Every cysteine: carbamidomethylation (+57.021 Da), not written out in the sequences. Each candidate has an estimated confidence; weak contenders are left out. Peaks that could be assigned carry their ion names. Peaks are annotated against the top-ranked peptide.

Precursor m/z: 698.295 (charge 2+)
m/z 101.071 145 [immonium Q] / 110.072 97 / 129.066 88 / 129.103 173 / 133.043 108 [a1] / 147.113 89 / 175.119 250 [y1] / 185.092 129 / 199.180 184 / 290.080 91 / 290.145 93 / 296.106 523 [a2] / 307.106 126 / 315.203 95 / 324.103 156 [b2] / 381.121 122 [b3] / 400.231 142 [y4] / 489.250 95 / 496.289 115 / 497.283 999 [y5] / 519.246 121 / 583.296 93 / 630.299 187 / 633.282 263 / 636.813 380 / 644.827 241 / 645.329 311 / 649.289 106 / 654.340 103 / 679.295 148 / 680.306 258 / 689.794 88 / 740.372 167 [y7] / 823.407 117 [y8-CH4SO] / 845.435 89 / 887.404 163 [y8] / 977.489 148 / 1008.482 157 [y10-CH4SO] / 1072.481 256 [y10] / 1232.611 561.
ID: CYGQM(+15.99)NEPPGAR - almost certain, 99%
Mods: oxidation on M5
Elemental formula: C56H86N18O20S2
Theoretical neutral mass: 1394.5707 Da
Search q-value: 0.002
Specificity: one end was not made by the enzyme
Order not fixed by the main ion series: C1-Y2, N6-E7, P9-A11

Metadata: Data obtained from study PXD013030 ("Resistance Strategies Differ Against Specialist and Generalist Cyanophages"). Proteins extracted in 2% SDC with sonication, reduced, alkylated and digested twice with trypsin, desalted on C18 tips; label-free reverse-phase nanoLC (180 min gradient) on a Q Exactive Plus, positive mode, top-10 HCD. Experimental condition: organism: Synechococcus; treatment: cyanophage infection. Proteolysis: trypsin. Which fragmentation method? HCD.